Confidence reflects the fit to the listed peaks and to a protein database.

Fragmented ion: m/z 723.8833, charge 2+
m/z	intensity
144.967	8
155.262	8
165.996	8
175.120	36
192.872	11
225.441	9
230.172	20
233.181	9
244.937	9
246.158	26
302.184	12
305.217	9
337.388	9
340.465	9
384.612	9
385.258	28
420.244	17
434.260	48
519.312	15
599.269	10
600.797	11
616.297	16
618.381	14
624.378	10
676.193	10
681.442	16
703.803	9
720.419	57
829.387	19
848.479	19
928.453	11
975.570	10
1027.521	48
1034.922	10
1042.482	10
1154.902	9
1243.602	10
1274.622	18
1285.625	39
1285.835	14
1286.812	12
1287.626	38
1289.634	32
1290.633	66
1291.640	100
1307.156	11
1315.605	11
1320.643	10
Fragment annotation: 175.120 = y1, 246.158 = y2, 305.217 = cleaved tag, 420.244 = b1, 519.312 = b2, 618.381 = b3, 829.387 = y7, 928.453 = y8, 1027.521 = y9
Potential peptides:
- (+304.21)-DVVHTSEEAR (confident)
Modifications: a TMTpro tag on the N-terminus; Molecular formula: C54[13C]7H100N16[15N]2O22; Share of listed intensity explained: 20%; Cleavages seen: 5 of 9; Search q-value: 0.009; Protein match: Exportin-T (Xpot, A0A1W2P7Q6); Protein positions: 157-166

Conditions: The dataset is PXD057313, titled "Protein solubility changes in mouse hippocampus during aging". Origin (species): Mus musculus. Sample conditions: run type: fraction series; material: hippocampus; fraction: 15. The protease used was trypsin. Instrument: Orbitrap Exploris 480 (fragmentation by HCD).